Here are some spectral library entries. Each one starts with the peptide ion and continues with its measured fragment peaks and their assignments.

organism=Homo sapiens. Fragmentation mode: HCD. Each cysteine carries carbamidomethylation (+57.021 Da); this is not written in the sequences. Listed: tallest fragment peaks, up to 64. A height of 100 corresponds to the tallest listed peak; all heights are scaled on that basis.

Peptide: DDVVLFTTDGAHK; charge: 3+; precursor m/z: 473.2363
picco 110.071: 13 "immonium H"
picco 120.081: 100 "immonium F"
picco 129.102: 27 "y1-H2O"
picco 130.086: 5 "y1-NH3"
picco 136.075: 31
picco 141.102: 5
picco 147.112: 8 "y1"
picco 156.076: 5
picco 159.076: 5
picco 169.097: 8
picco 171.149: 23 "int(VV-CO)"
picco 176.106: 5
picco 185.055: 56
picco 185.164: 43 "int(VL-CO)"
picco 187.107: 9
picco 199.144: 23 "int(VV)"
picco 203.066: 39 "a2"
picco 213.159: 25 "int(VL)"
picco 221.128: 5 "int(FT-CO)"
picco 231.061: 44 "b2"
picco 233.164: 40 "int(LF-CO)"
picco 249.122: 6 "int(FT)"
picco 261.159: 13 "int(LF)"
picco 266.120: 5
picco 266.160: 11 "y2-H2O"
picco 284.123: 8
picco 284.170: 17 "y2"
picco 302.133: 7 "a3"
picco 314.171: 4 "int(DVV)"
picco 329.192: 5
picco 330.128: 27 "b3"
picco 365.179: 9 "y7 2+"
picco 383.190: 5
picco 389.247: 5
picco 412.229: 29 "y4"
picco 416.211: 5
picco 420.701: 5
picco 423.229: 19
picco 429.198: 8 "b4"
picco 429.709: 6 "y8-H2O 2+"
picco 438.713: 13 "y8 2+"
picco 442.276: 7
picco 482.199: 5
picco 486.249: 9 "y9-H2O 2+"
picco 495.255: 11 "y9 2+"
picco 502.335: 6
picco 527.255: 19 "y5"
picco 583.244: 5
picco 587.292: 10
picco 610.290: 5 "y6-H2O"
picco 617.361: 18
picco 628.302: 40 "y6"
picco 685.360: 29
picco 702.318: 23
picco 711.340: 11 "y7-H2O"
picco 729.349: 72 "y7"
picco 748.409: 15
picco 749.402: 5
picco 832.431: 9
picco 858.407: 13 "y8-H2O"
picco 876.418: 70 "y8"
picco 936.565: 8
picco 971.490: 6 "y9-H2O"
picco 989.503: 28 "y9"
Confidence in the match: 0.99